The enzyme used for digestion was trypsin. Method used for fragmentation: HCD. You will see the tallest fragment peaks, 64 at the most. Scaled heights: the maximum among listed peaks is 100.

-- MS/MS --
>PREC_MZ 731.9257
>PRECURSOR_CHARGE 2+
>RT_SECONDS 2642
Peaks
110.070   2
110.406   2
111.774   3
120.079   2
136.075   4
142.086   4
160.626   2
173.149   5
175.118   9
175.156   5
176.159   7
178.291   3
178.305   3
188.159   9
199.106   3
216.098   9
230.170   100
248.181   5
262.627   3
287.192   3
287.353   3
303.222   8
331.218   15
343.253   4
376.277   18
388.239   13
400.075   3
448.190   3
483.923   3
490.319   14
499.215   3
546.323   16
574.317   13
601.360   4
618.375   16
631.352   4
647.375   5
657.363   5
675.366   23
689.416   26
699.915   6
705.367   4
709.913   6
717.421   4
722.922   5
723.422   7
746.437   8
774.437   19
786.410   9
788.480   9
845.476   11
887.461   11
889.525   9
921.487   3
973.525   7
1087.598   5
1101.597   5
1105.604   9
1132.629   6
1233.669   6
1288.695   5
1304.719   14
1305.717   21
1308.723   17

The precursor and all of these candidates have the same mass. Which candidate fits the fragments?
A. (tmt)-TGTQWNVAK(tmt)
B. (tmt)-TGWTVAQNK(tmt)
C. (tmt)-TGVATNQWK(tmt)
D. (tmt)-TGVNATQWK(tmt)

(B)

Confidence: 99%
Fragment matches: 230.170 is tag ion, 303.222 is a1, 331.218 is b1, 376.277 is y1, 388.239 is b2, 490.319 is y2, 546.323 is a3, 574.317 is b3, 618.375 is y3, 647.375 is a4, 657.363 is b4-H2O, 675.366 is b4, 689.416 is y4, 722.922 is parent-H2O^2, 723.422 is parent-H2O^2 M+1, 746.437 is a5, 774.437 is b5, 788.480 is y5, 845.476 is b6, 889.525 is y6, 973.525 is b7, 1132.629 is y8